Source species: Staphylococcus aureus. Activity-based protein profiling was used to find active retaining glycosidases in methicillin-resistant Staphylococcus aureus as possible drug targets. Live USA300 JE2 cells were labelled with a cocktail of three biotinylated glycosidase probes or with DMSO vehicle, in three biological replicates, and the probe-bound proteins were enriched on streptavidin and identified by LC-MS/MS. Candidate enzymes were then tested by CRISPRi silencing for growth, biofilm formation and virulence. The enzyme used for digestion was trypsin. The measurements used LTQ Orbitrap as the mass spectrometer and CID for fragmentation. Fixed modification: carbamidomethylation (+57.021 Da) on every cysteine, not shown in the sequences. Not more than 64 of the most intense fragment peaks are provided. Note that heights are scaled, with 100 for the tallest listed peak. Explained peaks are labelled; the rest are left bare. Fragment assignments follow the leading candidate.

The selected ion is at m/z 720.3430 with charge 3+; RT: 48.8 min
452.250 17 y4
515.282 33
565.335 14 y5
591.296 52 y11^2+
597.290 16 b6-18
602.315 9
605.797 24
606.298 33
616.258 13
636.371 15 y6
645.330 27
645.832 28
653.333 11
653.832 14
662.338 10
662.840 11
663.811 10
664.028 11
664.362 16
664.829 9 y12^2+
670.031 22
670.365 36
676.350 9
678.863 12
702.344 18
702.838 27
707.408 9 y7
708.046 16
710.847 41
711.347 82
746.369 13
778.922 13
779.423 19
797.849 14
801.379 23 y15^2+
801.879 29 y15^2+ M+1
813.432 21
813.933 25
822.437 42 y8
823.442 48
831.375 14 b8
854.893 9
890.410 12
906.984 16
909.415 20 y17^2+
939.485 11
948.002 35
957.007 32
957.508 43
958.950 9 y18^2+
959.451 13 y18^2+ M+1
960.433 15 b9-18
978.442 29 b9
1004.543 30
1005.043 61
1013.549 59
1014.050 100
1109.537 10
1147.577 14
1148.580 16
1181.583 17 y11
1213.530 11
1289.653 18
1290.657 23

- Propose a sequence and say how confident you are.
  EIVSEGTDFPDFDAALAAYK
P(correct): 99%

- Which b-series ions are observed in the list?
  b8 and b9.